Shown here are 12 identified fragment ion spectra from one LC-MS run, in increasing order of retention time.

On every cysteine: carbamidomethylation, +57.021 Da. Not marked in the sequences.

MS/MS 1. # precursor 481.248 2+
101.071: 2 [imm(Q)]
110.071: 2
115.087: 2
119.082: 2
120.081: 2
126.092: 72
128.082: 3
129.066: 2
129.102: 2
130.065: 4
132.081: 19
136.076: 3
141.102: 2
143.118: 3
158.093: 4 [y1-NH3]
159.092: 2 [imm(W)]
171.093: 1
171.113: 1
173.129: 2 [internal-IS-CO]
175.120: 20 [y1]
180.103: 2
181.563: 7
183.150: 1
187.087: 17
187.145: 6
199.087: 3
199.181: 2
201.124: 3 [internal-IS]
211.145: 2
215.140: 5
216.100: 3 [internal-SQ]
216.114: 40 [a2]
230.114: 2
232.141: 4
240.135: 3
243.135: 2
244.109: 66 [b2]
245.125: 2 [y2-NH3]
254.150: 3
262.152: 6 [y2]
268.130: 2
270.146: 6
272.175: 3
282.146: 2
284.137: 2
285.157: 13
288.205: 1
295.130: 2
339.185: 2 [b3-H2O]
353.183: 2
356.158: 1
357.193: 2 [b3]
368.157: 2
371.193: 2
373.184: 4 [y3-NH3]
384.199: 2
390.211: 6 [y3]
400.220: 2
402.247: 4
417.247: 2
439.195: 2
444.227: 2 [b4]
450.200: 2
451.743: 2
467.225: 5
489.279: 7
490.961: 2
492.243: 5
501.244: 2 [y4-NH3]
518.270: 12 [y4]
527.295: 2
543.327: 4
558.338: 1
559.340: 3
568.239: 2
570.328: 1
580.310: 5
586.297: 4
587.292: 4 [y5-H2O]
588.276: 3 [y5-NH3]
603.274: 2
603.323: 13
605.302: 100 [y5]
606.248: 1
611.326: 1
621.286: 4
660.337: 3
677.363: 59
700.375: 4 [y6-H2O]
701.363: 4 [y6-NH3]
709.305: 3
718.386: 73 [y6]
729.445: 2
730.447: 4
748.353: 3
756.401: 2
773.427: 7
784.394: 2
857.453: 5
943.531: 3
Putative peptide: GWISQQSR [firm]

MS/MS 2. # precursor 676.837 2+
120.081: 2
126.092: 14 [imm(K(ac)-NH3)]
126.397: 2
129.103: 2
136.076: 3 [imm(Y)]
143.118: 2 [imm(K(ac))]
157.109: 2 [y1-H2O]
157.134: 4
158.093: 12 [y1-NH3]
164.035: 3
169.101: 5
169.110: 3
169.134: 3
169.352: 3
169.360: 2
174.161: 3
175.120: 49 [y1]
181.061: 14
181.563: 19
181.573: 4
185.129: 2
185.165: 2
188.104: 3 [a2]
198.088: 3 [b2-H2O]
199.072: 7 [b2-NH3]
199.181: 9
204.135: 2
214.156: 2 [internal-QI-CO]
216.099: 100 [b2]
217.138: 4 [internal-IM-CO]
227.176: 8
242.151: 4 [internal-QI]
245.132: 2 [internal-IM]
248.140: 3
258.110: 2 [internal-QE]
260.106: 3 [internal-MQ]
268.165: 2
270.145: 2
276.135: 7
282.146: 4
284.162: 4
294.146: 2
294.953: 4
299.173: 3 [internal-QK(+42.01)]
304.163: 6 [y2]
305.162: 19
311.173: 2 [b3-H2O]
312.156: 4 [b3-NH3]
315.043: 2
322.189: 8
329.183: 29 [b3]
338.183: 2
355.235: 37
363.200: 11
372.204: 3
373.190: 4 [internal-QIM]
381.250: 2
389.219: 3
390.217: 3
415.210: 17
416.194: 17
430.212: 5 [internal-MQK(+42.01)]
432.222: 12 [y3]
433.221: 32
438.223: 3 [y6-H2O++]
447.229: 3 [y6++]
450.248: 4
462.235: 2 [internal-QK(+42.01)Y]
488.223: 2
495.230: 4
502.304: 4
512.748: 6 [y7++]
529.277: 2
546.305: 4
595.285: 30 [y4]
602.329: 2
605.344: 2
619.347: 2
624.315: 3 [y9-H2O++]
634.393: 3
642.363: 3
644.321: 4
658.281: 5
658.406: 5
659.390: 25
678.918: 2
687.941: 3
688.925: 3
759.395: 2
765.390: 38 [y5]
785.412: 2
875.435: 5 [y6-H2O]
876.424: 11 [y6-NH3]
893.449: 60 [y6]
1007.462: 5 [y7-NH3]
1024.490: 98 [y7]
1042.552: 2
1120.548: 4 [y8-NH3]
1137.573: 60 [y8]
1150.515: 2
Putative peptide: SQIMQK(+42.01)YQER [firm]

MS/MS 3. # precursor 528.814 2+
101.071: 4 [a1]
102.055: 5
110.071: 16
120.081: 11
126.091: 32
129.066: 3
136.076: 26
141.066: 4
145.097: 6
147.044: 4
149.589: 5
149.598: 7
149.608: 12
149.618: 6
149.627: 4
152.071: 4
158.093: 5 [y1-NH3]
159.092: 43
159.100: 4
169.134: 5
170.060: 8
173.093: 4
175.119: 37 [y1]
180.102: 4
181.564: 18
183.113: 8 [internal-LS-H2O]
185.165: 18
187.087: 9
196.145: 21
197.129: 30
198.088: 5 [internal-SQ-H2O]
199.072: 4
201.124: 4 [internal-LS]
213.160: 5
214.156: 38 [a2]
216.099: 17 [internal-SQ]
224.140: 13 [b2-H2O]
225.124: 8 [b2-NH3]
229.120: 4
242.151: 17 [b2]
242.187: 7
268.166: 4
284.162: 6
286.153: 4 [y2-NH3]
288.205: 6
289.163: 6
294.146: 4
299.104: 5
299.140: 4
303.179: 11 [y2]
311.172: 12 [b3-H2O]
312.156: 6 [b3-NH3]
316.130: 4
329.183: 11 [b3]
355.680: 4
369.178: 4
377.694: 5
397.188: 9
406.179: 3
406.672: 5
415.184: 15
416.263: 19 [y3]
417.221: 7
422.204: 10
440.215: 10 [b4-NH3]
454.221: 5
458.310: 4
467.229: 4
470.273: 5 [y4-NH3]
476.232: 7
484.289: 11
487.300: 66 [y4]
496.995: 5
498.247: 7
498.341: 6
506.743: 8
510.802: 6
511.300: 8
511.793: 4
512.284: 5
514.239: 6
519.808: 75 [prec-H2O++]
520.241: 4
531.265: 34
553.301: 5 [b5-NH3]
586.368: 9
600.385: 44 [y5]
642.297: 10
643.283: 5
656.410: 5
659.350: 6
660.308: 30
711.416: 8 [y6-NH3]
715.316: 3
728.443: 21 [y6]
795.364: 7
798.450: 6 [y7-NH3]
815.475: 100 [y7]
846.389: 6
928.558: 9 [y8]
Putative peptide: QLSQIALQR [firm]

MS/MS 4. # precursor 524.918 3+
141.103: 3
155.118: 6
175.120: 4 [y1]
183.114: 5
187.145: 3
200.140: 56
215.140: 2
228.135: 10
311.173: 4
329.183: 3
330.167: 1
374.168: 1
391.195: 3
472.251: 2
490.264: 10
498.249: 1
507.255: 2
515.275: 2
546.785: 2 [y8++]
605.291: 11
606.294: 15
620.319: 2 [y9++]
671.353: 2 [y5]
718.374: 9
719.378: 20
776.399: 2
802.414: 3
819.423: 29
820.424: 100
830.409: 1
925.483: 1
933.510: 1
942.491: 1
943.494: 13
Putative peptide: M(+15.99)DAFK(+42.01)NHGLYYR [good]
Likely interfering peptide: NITLDVSER, charge 2, m/z 523.78; its peaks: 228.135 -> b2 | 329.183 -> b3 | 391.195 -> y3 | 490.264 -> y4 | 605.291 -> y5 | 718.374 -> y6 | 819.423 -> y7

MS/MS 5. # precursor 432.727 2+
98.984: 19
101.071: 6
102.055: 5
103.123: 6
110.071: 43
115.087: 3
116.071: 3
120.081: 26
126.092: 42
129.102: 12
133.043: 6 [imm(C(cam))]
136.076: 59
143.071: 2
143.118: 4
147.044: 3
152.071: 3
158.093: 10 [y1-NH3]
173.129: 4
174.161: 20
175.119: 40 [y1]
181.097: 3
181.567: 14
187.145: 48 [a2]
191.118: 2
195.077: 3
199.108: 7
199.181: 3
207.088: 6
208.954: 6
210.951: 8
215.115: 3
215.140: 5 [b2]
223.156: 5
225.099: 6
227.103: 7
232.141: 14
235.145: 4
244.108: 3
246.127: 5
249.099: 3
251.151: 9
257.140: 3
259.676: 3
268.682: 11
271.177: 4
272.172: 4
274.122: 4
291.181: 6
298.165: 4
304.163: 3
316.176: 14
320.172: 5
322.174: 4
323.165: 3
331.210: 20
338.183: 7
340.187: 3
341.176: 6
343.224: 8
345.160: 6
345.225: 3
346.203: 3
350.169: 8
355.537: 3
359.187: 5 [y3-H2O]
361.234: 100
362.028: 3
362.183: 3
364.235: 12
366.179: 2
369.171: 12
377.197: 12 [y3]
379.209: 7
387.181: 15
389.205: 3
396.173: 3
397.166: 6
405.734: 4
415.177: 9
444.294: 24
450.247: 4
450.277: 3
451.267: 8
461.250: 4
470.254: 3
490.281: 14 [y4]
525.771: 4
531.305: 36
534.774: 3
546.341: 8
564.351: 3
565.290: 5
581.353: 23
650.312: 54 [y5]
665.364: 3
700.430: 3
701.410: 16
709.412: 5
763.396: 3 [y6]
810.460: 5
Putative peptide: TLCLAMR [firm]
Likely interfering peptide: LLHSLPEETQHIVGR, charge 4, m/z 432.99; its peaks: 232.141 -> y2 | 331.210 -> y3 | 364.235 -> b3 | 444.294 -> y4 | 451.267 -> b4 | 564.351 -> b5 | 581.353 -> y5 | 709.412 -> y6 | 810.460 -> y7

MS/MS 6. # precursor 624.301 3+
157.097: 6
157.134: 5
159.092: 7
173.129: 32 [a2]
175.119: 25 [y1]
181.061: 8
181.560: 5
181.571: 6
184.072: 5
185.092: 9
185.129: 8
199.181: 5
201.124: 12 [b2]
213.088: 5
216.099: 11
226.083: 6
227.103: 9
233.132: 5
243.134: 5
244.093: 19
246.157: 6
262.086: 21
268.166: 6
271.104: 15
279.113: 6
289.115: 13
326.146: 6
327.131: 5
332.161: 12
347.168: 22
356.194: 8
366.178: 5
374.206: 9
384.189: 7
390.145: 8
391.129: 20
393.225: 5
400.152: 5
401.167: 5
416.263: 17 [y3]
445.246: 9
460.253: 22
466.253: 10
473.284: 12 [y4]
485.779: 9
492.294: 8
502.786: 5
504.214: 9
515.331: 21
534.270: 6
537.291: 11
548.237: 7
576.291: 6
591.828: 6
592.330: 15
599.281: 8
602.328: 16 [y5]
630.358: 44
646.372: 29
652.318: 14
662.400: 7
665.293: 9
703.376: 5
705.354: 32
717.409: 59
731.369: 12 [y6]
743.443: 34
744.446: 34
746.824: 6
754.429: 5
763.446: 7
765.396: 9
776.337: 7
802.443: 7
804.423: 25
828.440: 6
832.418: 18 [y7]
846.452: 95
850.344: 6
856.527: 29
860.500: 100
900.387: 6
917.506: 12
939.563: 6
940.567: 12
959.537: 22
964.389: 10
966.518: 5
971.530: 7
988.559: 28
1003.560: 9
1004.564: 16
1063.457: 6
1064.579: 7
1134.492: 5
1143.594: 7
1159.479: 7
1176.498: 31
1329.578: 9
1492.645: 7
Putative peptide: SLPEYSAYQTEEGIQR [good]

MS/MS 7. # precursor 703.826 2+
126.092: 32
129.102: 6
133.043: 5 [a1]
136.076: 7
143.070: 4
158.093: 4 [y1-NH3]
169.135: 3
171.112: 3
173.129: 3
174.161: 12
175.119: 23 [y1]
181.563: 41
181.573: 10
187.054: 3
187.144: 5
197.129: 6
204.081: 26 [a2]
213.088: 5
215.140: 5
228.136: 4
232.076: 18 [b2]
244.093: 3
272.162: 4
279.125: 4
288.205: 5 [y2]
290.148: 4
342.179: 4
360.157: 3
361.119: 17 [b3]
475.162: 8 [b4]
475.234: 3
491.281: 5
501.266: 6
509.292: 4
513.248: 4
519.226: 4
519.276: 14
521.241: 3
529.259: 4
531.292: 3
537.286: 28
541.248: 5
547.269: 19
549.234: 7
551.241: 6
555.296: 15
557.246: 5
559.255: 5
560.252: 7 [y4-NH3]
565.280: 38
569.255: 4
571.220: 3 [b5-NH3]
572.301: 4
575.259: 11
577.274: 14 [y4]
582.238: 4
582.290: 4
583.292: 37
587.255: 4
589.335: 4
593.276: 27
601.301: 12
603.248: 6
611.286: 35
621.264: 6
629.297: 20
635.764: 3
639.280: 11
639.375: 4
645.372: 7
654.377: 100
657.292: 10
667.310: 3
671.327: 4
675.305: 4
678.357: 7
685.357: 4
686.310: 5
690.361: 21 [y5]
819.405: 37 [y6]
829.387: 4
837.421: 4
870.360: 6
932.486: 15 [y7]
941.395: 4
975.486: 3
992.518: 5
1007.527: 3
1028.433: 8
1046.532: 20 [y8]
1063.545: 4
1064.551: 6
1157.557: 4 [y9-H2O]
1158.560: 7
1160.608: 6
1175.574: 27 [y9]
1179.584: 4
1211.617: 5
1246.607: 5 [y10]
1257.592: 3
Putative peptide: CAENIELCELR [firm]

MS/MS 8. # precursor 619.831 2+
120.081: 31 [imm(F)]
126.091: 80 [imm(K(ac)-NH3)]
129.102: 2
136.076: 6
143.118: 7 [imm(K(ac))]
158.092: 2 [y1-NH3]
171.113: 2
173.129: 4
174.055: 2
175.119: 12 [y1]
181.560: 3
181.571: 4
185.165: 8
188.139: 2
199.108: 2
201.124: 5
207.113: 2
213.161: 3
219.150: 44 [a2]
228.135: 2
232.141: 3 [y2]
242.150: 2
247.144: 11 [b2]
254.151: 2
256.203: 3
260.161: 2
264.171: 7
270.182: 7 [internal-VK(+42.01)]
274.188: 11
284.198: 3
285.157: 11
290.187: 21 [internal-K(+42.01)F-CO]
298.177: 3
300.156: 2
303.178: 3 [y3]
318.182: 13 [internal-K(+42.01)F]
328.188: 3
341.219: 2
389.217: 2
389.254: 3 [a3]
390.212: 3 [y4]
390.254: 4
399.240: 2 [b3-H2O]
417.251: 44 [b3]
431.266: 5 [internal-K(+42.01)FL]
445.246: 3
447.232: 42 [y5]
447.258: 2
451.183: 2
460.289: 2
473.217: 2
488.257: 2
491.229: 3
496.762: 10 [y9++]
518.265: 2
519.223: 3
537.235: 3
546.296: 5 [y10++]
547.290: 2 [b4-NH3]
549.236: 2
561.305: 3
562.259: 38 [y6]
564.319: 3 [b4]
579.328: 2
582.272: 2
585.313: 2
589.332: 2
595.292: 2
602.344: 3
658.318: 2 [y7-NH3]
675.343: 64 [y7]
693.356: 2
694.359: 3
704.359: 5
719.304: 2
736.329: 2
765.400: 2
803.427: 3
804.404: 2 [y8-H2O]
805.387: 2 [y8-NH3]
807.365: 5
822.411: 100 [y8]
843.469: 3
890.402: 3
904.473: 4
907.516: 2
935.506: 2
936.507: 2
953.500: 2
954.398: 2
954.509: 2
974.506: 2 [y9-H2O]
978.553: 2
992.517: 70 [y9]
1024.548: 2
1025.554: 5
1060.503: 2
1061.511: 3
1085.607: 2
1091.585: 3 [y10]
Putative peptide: FVK(+42.01)FLDGSAGR [firm]

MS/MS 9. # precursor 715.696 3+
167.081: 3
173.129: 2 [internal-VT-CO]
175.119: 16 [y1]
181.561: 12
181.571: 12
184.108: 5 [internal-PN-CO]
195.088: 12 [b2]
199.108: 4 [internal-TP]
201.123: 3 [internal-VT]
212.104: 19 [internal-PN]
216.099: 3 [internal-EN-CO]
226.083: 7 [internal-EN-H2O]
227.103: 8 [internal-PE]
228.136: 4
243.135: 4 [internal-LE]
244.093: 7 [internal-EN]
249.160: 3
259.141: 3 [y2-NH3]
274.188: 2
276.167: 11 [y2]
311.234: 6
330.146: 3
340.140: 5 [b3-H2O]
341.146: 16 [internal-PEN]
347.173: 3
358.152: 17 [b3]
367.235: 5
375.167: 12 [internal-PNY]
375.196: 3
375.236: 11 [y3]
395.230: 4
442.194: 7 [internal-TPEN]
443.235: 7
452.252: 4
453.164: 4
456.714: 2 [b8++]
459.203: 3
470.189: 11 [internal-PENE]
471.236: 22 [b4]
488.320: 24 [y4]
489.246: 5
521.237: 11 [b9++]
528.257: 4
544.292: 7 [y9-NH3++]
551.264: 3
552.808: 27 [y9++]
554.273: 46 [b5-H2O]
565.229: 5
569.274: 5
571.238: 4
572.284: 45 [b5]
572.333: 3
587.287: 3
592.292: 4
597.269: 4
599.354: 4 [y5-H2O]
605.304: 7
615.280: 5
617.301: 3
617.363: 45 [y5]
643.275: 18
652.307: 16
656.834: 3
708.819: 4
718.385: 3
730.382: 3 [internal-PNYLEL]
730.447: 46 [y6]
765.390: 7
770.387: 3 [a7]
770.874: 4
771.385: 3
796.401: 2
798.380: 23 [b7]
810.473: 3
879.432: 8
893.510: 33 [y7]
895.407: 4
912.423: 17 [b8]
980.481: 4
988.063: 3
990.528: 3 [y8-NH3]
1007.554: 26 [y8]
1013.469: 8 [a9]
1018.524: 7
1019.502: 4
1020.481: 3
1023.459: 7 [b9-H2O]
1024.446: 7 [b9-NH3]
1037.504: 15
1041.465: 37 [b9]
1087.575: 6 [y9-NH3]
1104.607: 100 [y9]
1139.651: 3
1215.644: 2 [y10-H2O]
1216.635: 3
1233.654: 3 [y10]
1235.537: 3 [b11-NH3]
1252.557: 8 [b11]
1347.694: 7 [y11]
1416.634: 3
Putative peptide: HGYITPENEPNYLELVTR [firm]

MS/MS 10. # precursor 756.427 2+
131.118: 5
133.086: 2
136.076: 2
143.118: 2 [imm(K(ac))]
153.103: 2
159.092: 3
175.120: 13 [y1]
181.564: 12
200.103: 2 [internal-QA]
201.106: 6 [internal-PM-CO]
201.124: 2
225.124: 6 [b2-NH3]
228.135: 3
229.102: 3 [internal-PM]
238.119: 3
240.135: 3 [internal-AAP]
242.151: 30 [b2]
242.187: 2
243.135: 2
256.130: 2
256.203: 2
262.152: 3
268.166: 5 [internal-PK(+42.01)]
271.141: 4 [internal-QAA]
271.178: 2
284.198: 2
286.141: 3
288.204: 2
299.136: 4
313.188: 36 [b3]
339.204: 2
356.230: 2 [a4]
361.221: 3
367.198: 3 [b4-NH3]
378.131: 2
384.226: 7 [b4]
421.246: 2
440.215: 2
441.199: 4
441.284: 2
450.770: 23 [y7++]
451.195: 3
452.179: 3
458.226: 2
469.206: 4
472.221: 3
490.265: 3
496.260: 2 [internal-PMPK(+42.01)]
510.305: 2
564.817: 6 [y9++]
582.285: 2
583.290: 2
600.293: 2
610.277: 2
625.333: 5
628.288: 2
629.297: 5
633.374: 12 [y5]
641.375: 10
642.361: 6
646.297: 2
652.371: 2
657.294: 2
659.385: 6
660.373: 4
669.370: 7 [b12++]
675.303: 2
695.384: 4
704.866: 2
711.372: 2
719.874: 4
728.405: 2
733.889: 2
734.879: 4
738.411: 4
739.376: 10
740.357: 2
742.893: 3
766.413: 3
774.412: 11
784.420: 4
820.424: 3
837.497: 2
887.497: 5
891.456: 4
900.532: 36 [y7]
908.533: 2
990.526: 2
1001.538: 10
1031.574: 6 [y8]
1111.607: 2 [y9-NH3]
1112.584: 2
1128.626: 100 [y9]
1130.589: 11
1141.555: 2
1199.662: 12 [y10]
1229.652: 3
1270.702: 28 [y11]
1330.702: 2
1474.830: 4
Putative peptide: LQAAPMPK(+42.01)PTLFR [good]

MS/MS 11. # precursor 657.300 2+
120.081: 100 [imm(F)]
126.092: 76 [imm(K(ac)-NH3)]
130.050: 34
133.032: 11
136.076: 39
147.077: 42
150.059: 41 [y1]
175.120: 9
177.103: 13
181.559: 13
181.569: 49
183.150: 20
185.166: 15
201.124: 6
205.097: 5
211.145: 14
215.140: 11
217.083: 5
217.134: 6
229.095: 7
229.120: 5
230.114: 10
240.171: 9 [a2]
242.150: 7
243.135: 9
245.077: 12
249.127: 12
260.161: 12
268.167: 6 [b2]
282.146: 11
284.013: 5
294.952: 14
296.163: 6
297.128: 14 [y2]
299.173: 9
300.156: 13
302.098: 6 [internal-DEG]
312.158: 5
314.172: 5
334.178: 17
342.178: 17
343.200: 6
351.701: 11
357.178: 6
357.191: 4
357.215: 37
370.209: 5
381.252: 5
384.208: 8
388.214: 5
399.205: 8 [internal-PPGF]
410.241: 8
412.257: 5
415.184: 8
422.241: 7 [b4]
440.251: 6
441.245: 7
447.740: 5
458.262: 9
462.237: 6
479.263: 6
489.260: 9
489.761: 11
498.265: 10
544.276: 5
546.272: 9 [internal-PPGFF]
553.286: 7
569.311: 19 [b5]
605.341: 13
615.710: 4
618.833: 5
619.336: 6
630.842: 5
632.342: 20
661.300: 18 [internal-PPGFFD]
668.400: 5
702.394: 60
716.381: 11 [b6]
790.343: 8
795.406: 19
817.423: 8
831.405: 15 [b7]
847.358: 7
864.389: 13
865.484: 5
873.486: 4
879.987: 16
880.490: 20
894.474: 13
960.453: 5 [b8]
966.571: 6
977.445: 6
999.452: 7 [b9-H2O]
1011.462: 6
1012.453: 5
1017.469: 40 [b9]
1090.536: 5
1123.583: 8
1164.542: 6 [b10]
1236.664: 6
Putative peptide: K(+42.01)PPGFFDEGFM [firm]

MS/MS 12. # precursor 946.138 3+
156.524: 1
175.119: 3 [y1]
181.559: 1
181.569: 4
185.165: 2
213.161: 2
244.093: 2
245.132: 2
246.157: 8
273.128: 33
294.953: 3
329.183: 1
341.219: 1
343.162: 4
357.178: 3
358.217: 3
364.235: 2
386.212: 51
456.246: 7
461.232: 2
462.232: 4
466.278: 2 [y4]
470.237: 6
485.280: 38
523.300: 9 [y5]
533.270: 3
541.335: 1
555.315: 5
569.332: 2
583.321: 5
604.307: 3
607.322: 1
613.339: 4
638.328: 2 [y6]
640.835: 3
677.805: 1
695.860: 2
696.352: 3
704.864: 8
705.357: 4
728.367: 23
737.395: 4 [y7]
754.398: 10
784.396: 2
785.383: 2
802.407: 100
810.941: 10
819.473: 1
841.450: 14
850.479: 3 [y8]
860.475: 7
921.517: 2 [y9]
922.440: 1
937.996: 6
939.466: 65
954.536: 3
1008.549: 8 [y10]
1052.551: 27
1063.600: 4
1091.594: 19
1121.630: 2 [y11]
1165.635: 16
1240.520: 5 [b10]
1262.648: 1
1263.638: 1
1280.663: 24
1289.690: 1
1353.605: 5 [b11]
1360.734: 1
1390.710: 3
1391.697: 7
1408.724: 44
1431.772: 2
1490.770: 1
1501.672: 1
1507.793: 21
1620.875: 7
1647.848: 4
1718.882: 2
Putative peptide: YPYPPETYDNIFSQLSAIVDGPPPR [good]

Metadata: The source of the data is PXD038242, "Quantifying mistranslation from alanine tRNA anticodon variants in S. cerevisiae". The sample derives from Saccharomyces cerevisiae. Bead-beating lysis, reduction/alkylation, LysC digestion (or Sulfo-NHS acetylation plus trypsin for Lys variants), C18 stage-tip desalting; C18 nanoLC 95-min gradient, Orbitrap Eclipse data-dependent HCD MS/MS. Recorded for this sample: material: cells; medium: medium lacking leucine and uracil. The enzyme used for digestion was trypsin. Mass spectrometer: Orbitrap Eclipse. Fragmentation method: HCD.